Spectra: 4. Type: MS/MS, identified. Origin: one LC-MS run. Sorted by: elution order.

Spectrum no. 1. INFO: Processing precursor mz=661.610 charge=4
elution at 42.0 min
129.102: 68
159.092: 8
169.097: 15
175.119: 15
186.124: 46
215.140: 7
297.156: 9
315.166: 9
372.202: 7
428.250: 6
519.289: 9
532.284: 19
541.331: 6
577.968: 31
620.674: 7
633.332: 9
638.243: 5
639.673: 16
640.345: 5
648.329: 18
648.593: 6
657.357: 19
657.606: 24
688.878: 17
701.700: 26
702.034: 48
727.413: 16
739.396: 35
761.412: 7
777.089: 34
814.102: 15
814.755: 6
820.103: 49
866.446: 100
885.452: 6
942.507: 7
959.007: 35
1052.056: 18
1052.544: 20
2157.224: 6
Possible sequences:
1. GKELLWGKPEESRVSSVLEESKR [99%]
Annotated peaks:
  159.092 imm. W
  169.097 b2-NH3
  175.119 y1
  186.124 b2
  297.156 b3-H2O
  315.166 b3
  372.202 y6-H2O++
  428.250 b4
  519.289 y4
  541.331 b5
  577.968 y15+++
  639.673 y17+++
  648.329 y5
  657.357 p-NH3++++
  657.606 p-NH3++++ 13C
  688.878 y12++
  701.700 y18+++
  702.034 y18+++ 13C
  727.413 b6
  739.396 y19+++
  761.412 y6
  777.089 y20+++
  820.103 y21+++
  866.446 y15++
  959.007 y17++

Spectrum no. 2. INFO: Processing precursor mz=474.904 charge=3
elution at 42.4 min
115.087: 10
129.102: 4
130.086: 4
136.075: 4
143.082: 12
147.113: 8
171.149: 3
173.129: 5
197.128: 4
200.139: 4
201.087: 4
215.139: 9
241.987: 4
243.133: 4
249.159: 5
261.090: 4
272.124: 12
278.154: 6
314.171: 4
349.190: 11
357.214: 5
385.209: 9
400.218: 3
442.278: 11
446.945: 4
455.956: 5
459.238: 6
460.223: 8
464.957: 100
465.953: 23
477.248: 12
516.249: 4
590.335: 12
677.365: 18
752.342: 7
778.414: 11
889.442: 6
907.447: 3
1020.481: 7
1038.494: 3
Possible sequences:
1. AAEIMETSIQAMK [99%]
Annotated peaks:
  115.087 a2
  129.102 y1-H2O
  130.086 y1-NH3
  143.082 b2
  147.113 y1
  201.087 int. AE
  215.139 int. EI-CO
  243.133 int. EI
  261.090 int. ME
  272.124 b3
  278.154 y2
  314.171 int. AEI
  349.190 y3
  357.214 a4
  385.209 b4
  400.218 int. SIQA
  459.238 y4-H2O
  460.223 y4-NH3
  477.248 y4
  516.249 b5
  590.335 y5
  677.365 y6
  778.414 y7
  889.442 y8-H2O
  907.447 y8
  1020.481 y9-H2O
  1038.494 y9

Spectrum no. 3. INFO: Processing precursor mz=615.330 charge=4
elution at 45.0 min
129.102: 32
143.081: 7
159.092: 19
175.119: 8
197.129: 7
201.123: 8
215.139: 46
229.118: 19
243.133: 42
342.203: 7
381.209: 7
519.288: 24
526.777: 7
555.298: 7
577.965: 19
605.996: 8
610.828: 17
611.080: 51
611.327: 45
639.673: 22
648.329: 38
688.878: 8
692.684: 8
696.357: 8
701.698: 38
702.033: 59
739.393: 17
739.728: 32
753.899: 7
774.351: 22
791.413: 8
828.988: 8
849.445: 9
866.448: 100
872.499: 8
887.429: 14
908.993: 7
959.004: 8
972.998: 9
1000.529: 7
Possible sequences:
1. ELLWGKPEESRVSSVLEESKR [90%]
Annotated peaks:
  159.092 imm. W
  175.119 y1
  215.139 a2
  243.133 b2
  342.203 int. VLE
  381.209 y6++
  519.288 y4
  577.965 y15+++
  610.828 p-H2O++++
  639.673 y17+++
  648.329 y5
  688.878 y12++
  701.698 y18+++
  702.033 y18+++ 13C
  739.393 y19+++
  739.728 y19+++ 13C
  849.445 b15++
  866.448 y15++
  959.004 y17++

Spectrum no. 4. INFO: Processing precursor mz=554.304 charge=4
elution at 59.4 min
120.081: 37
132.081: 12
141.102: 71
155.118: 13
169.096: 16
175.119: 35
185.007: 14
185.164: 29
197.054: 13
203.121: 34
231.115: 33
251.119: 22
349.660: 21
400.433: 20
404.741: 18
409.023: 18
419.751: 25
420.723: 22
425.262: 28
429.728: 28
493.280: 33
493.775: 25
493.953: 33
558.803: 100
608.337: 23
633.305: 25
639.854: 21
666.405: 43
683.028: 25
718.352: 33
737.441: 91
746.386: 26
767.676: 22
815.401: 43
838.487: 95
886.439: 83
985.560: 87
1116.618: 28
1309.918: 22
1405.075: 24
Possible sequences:
1. APPRN(deam)YSVIVMFTALQLHR [98%]
Annotated peaks:
  120.081 imm. F
  141.102 a2
  169.096 b2
  175.119 y1
  203.121 int. VM-CO
  231.115 int. VM
  419.751 y7++
  425.262 y3
  493.280 y8++
  558.803 y9++
  608.337 y10++
  666.405 y5
  718.352 int. PRN(deam)YSV
  737.441 y6
  838.487 y7
  886.439 b8
  985.560 y8

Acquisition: Organism of origin: Homo sapiens. Protease used: trypsin. Note that fragmentation was by HCD.